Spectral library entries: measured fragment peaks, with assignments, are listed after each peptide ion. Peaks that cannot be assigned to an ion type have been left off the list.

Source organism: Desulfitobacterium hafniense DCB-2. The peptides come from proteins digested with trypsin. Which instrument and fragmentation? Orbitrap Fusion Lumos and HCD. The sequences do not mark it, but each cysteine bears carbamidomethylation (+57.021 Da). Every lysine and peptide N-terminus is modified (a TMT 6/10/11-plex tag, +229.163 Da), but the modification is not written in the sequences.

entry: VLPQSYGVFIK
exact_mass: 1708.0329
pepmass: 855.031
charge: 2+
moz: [226.120,230.171,295.142,301.246,313.153,329.241,376.278,414.331,442.326,489.363,533.239,632.308,636.433,639.444,667.439,735.502,754.471,792.523,889.541,917.535,955.587,974.557,1042.620,1045.631,1073.626,1153.654,1170.680,1220.695,1267.732,1380.817]
rel: [17.2,92.9,4.9,54.2,11.9,100.0,41.0,14.2,63.4,21.2,4.3,6.3,37.6,4.9,9.9,7.4,8.4,24.9,4.3,7.0,14.6,14.8,22.9,6.2,11.8,5.0,6.0,8.1,48.1,8.3]
annotation: ["internal PQ","intact tag","internal PQS-18","a1","internal PQS","b1","y1","a2","b2","y2","internal PQSYG","internal PQSYGV","y3","a4","b4","y4","b5","y5","a6","b6","y6","b7","y7","a8","b8","y8-17","y8","b9","y9","y10"]
Match confidence: 99%

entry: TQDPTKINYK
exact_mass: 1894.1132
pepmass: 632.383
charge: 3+
moz: [230.172,303.225,331.220,376.278,431.285,459.280,539.343,556.369,562.370,565.339,574.307,626.714,653.387,661.420,661.922,669.454,760.436,766.471]
rel: [82.3,7.3,11.7,15.7,4.8,11.3,13.7,5.9,5.4,6.2,100.0,5.2,21.2,79.3,82.4,5.7,5.4,19.4]
annotation: ["intact tag","a1","b1","y1","a2","b2","y2","internal PTK","y5(2+)","b6(2+)","b3","precursor-17(3+)","y3","y7(2+)","y7(2+) isotope","internal PTKI","b9(2+)","y4"]
Match confidence: 99%

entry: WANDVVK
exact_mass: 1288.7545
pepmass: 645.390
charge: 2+
moz: [230.172,301.117,376.279,388.258,416.254,475.349,487.291,574.418,601.333,636.877,689.446,716.363,803.489,815.432,874.528,914.502]
rel: [100.0,6.1,38.2,14.2,21.9,19.7,11.7,24.8,6.6,5.3,6.6,63.3,12.8,23.1,25.5,13.9]
annotation: ["intact tag","internal AND","y1","a1","b1","y2","b2","y3","b3","precursor-17(2+)","y4","b4","y5","b5","y6","b6"]
Match confidence: 99%

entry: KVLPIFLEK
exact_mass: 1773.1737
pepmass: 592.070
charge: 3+
moz: [120.082,183.150,211.145,230.172,294.220,343.755,358.215,376.279,400.298,448.825,505.323,505.367,578.903,579.403,587.435,618.408,658.508,686.504,765.477,771.593,799.588,878.562,975.615,1009.725,1010.728,1088.698]
rel: [10.6,19.9,10.2,35.3,21.9,50.5,8.6,33.7,100.0,12.2,49.1,31.7,12.8,16.1,14.4,35.8,5.9,15.3,49.5,6.5,25.8,14.5,53.6,5.8,6.6,5.9]
annotation: ["F immonium","internal LP-28","internal LP","intact tag","b1(2+)","b2(2+)","internal PIF","y1","b3(2+)","b4(2+)","y2","b5(2+)","b6(2+)","b6(2+) isotope","b1","y3","a2","b2","y4","a3","b3","y5","y6","b5","b5 isotope","y7"]
Match confidence: 99%

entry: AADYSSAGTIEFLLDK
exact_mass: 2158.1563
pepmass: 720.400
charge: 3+
moz: [120.082,136.077,159.077,187.145,215.140,230.172,243.136,249.125,277.120,376.279,487.276,491.307,604.392,650.340,717.477,737.373,806.395,824.405,864.546,877.434,895.443,952.465,993.588,1025.519,1035.502,1053.513,1295.639]
rel: [54.2,23.3,10.4,11.8,10.2,63.9,16.1,13.5,9.1,100.0,65.9,88.2,92.2,33.3,37.7,30.8,45.8,44.3,27.7,8.9,38.7,45.7,24.9,14.7,74.2,48.1,19.3]
annotation: ["F immonium","Y immonium","internal SA","internal TI-28","internal TI","intact tag","internal IE","internal EF-28","internal EF","y1","b3","y2","y3","b4","y4","b5","b6-18","b6","y5","b7-18","b7","b8","y6","a9","b9-18","b9","b11"]
Match confidence: 99%